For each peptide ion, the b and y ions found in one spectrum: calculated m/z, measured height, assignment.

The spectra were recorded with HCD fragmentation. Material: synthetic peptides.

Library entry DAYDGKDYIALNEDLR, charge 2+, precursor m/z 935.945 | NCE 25
> (175.119 10) "y1"
> (187.071 9) "b2"
> (288.203 100) "y2"
> (350.135 9) "b3"
> (403.230 10) "y3"
> (465.162 15) "b4"
> (522.183 10) "b5"
> (532.273 8) "y4"
> (646.315 33) "y5"
> (650.278 12) "b6"
> (675.357 12) "y11(2+)"
> (703.867 68) "y12(2+)"
> (759.400 28) "y6"
> (761.381 36) "y13(2+)"
> (765.305 31) "b7"
> (830.437 77) "y7"
> (842.912 38) "y14(2+)"
> (878.431 58) "y15(2+)"
> (928.368 20) "b8"
> (943.521 35) "y8"
> (1041.452 29) "b9"
> (1106.584 32) "y9"
> (1112.490 12) "b10"
> (1221.611 47) "y10"
> (1225.573 9) "b11"
> (1339.616 2) "b12"
> (1349.706 4) "y11"
> (1406.727 8) "y12"
> (1468.659 3) "b13"
> (1521.754 8) "y13"
> (1583.686 23) "b14"
> (1696.770 2) "b15"

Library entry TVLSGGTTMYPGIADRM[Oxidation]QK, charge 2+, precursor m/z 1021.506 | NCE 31
> (147.113 4) "y1"
> (201.123 76) "b2"
> (275.171 2) "y2"
> (314.207 17) "b3"
> (401.239 6) "b4"
> (422.207 2) "y3"
> (458.261 2) "b5"
> (515.282 5) "b6"
> (516.269 2) "y9(2+)"
> (578.308 17) "y4"
> (597.800 3) "y10(2+)"
> (616.330 4) "b7"
> (693.335 8) "y5"
> (717.378 5) "b8"
> (764.372 22) "y6"
> (792.879 5) "y14(2+)"
> (821.390 8) "y15(2+)"
> (848.418 6) "b9"
> (864.906 17) "y16(2+)"
> (921.448 16) "y17(2+)"
> (934.477 9) "y8"
> (1011.482 5) "b10"
> (1031.530 100) "y9"
> (1194.594 27) "y10"
> (1325.634 12) "y11"
> (1426.682 11) "y12"
> (1464.704 4) "b15"
> (1527.729 4) "y13"
> (1584.751 4) "y14"
> (1641.772 6) "y15"
> (1728.804 6) "y16"

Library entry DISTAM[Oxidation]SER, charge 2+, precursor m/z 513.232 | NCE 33
> (175.119 17) "y1"
> (229.118 24) "b2"
> (304.162 3) "y2"
> (305.137 4) "y5(2+)"
> (316.150 4) "b3"
> (355.661 4) "y6(2+)"
> (391.194 9) "y3"
> (399.177 7) "y7(2+)"
> (538.229 18) "y4"
> (609.266 33) "y5"
> (710.314 27) "y6"
> (797.346 100) "y7"